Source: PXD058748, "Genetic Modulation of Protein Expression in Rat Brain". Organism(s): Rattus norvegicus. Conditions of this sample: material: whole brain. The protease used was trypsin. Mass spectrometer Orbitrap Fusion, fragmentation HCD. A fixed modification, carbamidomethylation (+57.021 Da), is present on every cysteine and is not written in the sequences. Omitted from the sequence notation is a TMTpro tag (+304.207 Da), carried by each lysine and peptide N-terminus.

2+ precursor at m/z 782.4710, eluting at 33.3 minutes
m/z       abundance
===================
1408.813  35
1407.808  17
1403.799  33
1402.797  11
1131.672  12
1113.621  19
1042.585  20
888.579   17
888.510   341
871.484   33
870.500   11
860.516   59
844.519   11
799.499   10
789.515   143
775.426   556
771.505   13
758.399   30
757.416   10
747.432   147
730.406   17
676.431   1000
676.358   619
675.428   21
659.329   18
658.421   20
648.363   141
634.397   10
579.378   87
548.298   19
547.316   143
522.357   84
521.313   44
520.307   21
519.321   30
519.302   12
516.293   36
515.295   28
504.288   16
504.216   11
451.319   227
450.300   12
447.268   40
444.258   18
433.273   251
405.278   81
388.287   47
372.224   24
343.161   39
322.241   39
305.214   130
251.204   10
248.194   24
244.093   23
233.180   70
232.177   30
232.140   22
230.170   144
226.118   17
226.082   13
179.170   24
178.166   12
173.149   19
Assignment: QNEVLPGAK
Estimated confidence: very strong, 99%
Could also be: none found
Molecular formula: C57[13C]14H120N14[15N]4O20
Calculated mass: 1562.9277 Da
Explained intensity: 83%
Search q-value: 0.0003
Observed mass: 1562.927 Da
Ion assignments: 226.082: int. NE-H2O; 226.118: int. PGA; 244.093: int. NE; 305.214: whole tag; 343.161: int. NEV; 405.278: a1; 433.273: b1; 451.319: y1; 519.321: a2; 522.357: y2; 547.316: b2; 579.378: y3; 648.363: a3; 658.421: y4-H2O; 659.329: b3-NH3; 676.358: b3; 676.431: y4; 747.432: a4; 757.416: b4-H2O; 758.399: b4-NH3; 775.426: b4; 789.515: y5; 860.516: a5; 870.500: b5-H2O; 871.484: b5-NH3; 888.510: b5; 888.579: y6; 1042.585: b7; 1113.621: b8; 1131.672: y8